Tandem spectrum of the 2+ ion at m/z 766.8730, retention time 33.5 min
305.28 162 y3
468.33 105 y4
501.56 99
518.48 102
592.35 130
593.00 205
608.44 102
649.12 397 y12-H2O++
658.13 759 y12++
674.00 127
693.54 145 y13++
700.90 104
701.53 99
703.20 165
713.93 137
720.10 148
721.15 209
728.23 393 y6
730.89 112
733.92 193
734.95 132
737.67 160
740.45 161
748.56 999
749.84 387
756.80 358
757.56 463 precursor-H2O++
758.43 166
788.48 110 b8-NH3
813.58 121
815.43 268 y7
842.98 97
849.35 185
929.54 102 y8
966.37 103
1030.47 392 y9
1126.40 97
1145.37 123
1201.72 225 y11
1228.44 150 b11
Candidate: FAIGNTNSPYYTGK
Chance of being right: 99%
PTMs: none
Chemical formula: C70H101N17O22
Bond coverage: 9 of 13
Measured neutral mass: 1531.731 Da
Residues the ladder does not order: G4-N5, P9-Y10, T12-K14

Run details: The sample was sourced from Verticillium longisporum. Conditions of this sample: strain: Vl43; material: culture supernatant (exoproteome); medium: simulated xylem medium; time: 4 days in test medium after 4 days pre-culture. Digest: trypsin. Spectra were recorded on LTQ Orbitrap Velos using CID fragmentation. Expect fragment mass errors of up to 0.5 m/z.